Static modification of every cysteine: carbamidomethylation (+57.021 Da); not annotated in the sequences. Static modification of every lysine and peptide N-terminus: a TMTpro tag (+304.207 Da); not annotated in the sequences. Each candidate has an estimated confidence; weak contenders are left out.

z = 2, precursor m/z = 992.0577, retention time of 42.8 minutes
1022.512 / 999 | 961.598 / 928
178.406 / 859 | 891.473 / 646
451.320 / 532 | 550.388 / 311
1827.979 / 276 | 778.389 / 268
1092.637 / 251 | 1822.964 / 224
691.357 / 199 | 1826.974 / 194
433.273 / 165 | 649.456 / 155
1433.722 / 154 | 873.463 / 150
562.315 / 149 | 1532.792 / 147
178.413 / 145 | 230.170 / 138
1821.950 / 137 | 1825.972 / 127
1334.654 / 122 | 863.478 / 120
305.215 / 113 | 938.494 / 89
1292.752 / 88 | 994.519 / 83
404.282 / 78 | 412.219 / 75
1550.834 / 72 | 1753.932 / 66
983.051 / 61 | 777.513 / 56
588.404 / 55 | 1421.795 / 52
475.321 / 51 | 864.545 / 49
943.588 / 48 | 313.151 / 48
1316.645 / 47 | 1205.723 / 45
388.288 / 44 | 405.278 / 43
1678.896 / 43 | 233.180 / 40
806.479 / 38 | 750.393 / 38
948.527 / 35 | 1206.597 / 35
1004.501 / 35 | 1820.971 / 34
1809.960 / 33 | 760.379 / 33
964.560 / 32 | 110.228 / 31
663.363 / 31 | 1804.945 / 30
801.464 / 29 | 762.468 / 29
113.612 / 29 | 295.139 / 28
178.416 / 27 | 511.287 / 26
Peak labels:
451.320 y1
550.388 y2
649.456 y3
777.513 y4
864.545 y5
961.598 y6
1092.637 y7
1205.723 y8
1292.752 y9
1421.795 y10
1550.834 y11
433.273 b1
562.315 b2
691.357 b3
778.389 b4
891.473 b5
1022.512 b6
1206.597 b8
1334.654 b9
1433.722 b10
1532.792 b11
943.588 y6-H2O
760.379 b4-H2O
873.463 b5-H2O
1004.501 b6-H2O
1316.645 b9-H2O
405.278 a1
663.363 a3
750.393 a4
863.478 a5
994.519 a6
983.051 precursor-H2O 2+
295.139 internal PSQ-H2O
313.151 internal PSQ
412.219 internal PSQV
511.287 internal PSQVV
305.215 tag ion
Possible peptides:
1. QEESLMPSQVVK | 99%
Molecular formula: C74[13C]14H149N17[15N]4O27S | Calculated mass: 1982.1004 Da | Cleavages seen: 11 of 11 | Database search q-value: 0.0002 | Organism: Homo sapiens | Precursor neutral mass: 1982.101 Da | Residues the ladder does not order: none

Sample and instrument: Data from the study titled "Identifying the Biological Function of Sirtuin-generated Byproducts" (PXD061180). Source species: Homo sapiens. Conditions of this sample: strain: HCT116; material: cell lysate; extract: soluble fraction after 48-58 °C heat gradient; multiplexed treatments: water control, O-acetyl-ADP-ribose, ADP-ribose, nicotinamide, NAD, AMP (1 mM each). The peptides come from proteins digested with trypsin. Recorded with HCD fragmentation (instrument: Orbitrap Fusion Lumos).